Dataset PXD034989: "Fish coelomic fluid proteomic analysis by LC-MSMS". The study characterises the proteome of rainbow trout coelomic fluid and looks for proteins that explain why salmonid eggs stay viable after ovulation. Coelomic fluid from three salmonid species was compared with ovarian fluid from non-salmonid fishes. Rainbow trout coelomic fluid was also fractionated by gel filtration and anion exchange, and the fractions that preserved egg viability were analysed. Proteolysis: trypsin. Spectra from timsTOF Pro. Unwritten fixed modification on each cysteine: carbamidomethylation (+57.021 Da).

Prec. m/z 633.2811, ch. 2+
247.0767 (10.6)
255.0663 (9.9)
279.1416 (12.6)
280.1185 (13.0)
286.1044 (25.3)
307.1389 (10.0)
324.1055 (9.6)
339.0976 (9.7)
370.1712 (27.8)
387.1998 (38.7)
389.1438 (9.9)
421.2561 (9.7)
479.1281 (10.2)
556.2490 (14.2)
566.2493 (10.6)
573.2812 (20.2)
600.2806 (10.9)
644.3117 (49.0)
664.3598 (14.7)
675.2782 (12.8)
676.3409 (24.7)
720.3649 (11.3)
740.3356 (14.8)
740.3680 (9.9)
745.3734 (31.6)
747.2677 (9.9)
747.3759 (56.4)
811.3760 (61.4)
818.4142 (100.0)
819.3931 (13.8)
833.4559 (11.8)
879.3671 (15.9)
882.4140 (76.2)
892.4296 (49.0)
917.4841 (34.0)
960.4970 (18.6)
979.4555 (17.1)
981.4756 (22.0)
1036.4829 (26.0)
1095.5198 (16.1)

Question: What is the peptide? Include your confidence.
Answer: NDGSFTAWPDR
Match confidence: near certain, 99%

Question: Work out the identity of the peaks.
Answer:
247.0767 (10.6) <?>
255.0663 (9.9) <?>
279.1416 (12.6) <?>
280.1185 (13.0) <?>
286.1044 (25.3) <?>
307.1389 (10.0) <?>
324.1055 (9.6) <?>
339.0976 (9.7) <?>
370.1712 (27.8) <y3-NH3+>
387.1998 (38.7) <y3+>
389.1438 (9.9) <?>
421.2561 (9.7) <?>
479.1281 (10.2) <?>
556.2490 (14.2) <y4-NH3+>
566.2493 (10.6) <?>
573.2812 (20.2) <y4+>
600.2806 (10.9) <?>
644.3117 (49.0) <y5+>
664.3598 (14.7) <?>
675.2782 (12.8) <b7-H2O+>
676.3409 (24.7) <?>
720.3649 (11.3) <?>
740.3356 (14.8) <?>
740.3680 (9.9) <?>
745.3734 (31.6) <y6+>
747.2677 (9.9) <?>
747.3759 (56.4) <?>
811.3760 (61.4) <?>
818.4142 (100.0) <?>
819.3931 (13.8) <?>
833.4559 (11.8) <?>
879.3671 (15.9) <b8+>
882.4140 (76.2) <?>
892.4296 (49.0) <y7+>
917.4841 (34.0) <?>
960.4970 (18.6) <?>
979.4555 (17.1) <y8+>
981.4756 (22.0) <?>
1036.4829 (26.0) <y9+>
1095.5198 (16.1) <?>